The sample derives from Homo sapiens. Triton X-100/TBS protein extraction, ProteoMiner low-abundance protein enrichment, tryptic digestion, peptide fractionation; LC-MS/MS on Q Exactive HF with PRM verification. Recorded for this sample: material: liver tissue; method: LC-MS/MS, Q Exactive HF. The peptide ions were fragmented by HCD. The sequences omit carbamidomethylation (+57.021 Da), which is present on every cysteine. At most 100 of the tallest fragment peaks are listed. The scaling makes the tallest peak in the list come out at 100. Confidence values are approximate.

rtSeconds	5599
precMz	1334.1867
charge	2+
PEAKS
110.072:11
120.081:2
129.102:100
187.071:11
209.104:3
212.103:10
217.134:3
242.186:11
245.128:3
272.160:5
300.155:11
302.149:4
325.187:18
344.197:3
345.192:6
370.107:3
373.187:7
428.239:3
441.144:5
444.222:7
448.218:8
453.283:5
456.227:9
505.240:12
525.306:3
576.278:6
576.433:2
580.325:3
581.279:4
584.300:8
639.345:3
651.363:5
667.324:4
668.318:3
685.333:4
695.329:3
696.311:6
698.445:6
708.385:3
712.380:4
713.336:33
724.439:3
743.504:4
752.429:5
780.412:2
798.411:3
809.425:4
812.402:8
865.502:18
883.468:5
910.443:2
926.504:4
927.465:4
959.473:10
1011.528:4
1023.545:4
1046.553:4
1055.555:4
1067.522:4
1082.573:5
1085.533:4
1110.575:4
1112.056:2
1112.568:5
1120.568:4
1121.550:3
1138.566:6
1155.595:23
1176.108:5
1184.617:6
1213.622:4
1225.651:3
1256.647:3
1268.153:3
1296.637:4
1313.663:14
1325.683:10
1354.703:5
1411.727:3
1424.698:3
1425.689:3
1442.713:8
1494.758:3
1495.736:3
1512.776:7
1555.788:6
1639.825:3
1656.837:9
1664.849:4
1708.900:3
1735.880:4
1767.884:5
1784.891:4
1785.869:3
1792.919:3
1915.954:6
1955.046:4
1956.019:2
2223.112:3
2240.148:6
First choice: DAIKPNLMQTLEGTPVFVHAGPFAN - almost certain, 99%
Molecular formula: C121H187N31O35S
Error: +2.3 ppm
Observed mass: 2666.359 Da
Matched peaks: immonium H 110.072 | immonium F 120.081 | b2 187.071 | internal-HA 209.104 | internal-PN 212.103 | internal-PF-CO 217.134 | internal-IK 242.186 | internal-PF 245.128 | a3 272.160 | b3 300.155 | internal-GPF 302.149 | internal-PNL 325.187 | internal-PVF 344.197 | internal-LMQ 373.187 | y4 448.218 | internal-IKPN 453.283 | internal-PNLM 456.227 | y5 505.240 | b5 525.306 | y6 576.278 | internal-PVFVH 580.325 | b6 639.345 | internal-PVFVHA 651.363 | internal-PNLMQT 685.333 | y7-NH3 696.311 | y7 713.336 | a7 724.439 | b7 752.429 | y8 812.402 | b8 883.468 | y9 959.473 | b9 1011.528 | b19^2+ 1046.553 | b21^2+ 1110.575 | y21-NH3^2+ 1112.056 | b10 1112.568 | y21^2+ 1120.568 | y11-NH3 1138.566 | y11 1155.595 | y22-NH3^2+ 1176.108 | y22^2+ 1184.617 | b11 1225.651 | y12 1256.647 | b24^2+ 1268.153 | y13-NH3 1296.637 | y13 1313.663 | precursor-NH3^2+ 1325.683 | b12 1354.703 | b13 1411.727 | y14-H2O 1424.698 | y14-NH3 1425.689 | y14 1442.713 | b14-H2O 1494.758 | b14-NH3 1495.736 | b14 1512.776 | y15 1555.788 | y16-NH3 1639.825 | y16 1656.837 | b16 1708.900 | y17-NH3 1767.884 | y17 1784.891 | y18 1915.954 | b18 1955.046 | y21-NH3 2223.112 | y21 2240.148